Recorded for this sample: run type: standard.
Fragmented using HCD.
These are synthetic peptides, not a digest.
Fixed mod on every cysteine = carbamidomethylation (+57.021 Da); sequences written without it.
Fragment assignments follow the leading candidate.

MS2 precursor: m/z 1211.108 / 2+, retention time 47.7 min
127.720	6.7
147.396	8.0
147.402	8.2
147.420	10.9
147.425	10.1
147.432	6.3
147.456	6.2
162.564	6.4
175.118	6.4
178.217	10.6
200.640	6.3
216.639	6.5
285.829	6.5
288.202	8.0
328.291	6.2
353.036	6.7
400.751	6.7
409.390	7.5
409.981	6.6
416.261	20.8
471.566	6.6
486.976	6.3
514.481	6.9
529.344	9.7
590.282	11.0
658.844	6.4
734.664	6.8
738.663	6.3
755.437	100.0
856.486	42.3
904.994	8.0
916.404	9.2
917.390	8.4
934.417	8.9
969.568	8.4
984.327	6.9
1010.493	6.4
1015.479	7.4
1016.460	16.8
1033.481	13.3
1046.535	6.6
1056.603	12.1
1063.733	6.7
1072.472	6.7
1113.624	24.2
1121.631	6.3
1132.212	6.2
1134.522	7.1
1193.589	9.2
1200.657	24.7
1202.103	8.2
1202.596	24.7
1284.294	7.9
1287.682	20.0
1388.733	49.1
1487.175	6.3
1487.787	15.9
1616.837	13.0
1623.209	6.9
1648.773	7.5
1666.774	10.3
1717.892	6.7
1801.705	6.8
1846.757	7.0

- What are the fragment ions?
  175.118 (y1), 288.202 (y2), 416.261 (y3), 529.344 (y4), 590.282 (b5), 755.437 (y6), 856.486 (y7), 916.404 (b8-H2O), 917.390 (b8-NH3), 934.417 (b8), 969.568 (y8), 1015.479 (b9-H2O), 1016.460 (b9-NH3), 1033.481 (b9), 1056.603 (y9), 1113.624 (y10), 1134.522 (b10), 1200.657 (y11), 1202.103 (prec-H2O++), 1202.596 (prec-NH3++), 1287.682 (y12), 1388.733 (y13), 1487.787 (y14), 1616.837 (y15), 1648.773 (b16-H2O), 1666.774 (b16), 1717.892 (y16)

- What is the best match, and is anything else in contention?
  1) AFLEENTEVTSSGSLTPEIQLR 0.99

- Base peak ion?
  mz=755.437; ion=y6; description=the last 6 residues (PEIQLR), charge 1+